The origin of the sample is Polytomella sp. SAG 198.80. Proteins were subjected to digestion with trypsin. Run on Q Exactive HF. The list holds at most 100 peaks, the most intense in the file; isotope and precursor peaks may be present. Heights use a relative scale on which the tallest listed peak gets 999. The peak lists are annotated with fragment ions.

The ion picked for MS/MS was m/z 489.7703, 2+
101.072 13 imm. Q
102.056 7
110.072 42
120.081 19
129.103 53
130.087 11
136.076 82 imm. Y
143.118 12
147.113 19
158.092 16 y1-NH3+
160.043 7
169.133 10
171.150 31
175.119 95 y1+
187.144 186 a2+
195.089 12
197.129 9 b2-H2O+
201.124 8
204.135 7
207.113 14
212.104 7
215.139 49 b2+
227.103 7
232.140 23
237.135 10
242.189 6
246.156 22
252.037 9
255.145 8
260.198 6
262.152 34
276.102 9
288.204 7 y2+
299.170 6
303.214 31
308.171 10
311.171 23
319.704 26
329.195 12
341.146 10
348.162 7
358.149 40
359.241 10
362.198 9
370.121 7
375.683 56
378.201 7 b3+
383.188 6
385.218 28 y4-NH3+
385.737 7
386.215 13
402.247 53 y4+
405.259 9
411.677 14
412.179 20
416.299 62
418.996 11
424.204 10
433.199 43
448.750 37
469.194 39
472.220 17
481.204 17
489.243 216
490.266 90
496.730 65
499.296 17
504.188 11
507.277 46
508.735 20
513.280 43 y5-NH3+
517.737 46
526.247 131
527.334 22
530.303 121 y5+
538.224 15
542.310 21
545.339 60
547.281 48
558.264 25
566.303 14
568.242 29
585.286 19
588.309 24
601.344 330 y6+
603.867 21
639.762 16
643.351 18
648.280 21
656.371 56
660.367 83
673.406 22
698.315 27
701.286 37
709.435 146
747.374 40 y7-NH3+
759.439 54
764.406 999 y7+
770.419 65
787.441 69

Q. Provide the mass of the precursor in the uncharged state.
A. A neutral mass of 977.526 Da follows from (m/z − 1.00728) × 2.

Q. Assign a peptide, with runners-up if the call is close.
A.
#1 TLYAQGGIR (prob. 0.99)